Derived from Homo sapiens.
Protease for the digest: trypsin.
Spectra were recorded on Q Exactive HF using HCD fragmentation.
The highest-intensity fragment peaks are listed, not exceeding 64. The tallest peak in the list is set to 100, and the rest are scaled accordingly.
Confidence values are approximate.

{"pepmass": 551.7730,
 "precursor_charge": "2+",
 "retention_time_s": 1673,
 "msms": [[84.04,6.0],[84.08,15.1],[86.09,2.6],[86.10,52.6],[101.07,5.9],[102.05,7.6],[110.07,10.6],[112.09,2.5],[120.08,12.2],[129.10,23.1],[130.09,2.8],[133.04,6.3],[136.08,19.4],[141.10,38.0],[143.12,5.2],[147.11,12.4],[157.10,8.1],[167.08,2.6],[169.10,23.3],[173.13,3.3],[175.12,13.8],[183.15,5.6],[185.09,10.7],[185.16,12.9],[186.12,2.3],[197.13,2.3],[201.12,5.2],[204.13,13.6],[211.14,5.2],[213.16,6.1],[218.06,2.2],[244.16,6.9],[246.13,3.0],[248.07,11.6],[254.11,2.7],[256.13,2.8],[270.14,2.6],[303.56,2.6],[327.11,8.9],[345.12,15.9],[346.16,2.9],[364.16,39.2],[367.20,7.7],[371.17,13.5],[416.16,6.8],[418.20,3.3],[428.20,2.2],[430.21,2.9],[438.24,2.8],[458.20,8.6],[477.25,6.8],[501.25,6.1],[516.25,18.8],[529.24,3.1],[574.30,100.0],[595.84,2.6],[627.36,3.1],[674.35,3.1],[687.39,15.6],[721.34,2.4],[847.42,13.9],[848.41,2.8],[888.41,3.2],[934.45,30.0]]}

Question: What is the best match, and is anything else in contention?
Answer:
1. APSC(cam)IPIC(cam)GK | very strong

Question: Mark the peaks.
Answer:
imm(K-NH3) 84.08
imm(L/I) 86.10
y1-H2O 129.10
y1-NH3 130.09
imm(C(cam)) 133.04
a2 141.10
y1 147.11
internal PS-CO 157.10
internal PS-H2O 167.08
b2 169.10
internal IP-CO 183.15
internal PS 185.09
y2-H2O 186.12
y2 204.13
internal IP 211.14
internal C(cam)G 218.06
internal SC(cam) 248.07
b3 256.13
internal PSC(cam)-H2O 327.11
internal PSC(cam) 345.12
y3-H2O 346.16
y3 364.16
internal C(cam)IP 371.17
b4 416.16
internal PIC(cam)G 428.20
internal PSC(cam)I 458.20
y4 477.25
a5 501.25
y9++ 516.25
b5 529.24
y5 574.30
y6 687.39
y7 847.42
y8 934.45